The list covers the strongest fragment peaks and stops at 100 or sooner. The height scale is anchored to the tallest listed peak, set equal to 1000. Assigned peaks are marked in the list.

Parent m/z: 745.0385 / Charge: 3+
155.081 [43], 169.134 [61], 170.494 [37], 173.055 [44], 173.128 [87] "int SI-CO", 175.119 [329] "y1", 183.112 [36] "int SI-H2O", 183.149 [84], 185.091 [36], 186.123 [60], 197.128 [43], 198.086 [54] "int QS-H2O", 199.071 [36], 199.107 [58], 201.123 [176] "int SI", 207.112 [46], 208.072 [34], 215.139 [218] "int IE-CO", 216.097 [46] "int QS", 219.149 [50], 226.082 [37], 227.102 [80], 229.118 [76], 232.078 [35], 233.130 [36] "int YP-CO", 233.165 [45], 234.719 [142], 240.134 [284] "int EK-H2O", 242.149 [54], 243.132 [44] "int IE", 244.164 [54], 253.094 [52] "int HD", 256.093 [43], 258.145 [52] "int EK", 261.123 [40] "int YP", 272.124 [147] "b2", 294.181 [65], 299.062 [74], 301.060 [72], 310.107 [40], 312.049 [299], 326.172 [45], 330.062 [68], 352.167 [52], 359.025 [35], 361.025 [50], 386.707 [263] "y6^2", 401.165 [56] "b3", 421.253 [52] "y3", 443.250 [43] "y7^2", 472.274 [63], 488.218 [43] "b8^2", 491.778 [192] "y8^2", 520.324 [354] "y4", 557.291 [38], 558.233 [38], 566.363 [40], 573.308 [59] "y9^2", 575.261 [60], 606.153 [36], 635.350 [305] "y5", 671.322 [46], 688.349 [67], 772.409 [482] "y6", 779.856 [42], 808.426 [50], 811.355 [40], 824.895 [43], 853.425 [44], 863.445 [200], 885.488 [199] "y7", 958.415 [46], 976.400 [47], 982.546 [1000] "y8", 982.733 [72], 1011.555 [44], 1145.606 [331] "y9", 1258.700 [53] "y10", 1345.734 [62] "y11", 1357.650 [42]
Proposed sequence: [Carbamyl]-DIEKAC[Carbamidomethyl]QSIYPLHDVFVR (confident)
Mods: carbamylation on the N-terminus and carbamidomethylation on C6
Molecular formula: C99H153N27O30S
Share of listed intensity explained: 63%
Cleavages seen: 12 of 17
Organism: Homo sapiens
Neutral mass: 2232.094 Da
Stretches of unproven order: D1-I2, K4-Q7, F16-V17

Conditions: Source species: Homo sapiens. For digestion, trypsin was used. Fragmentation: HCD.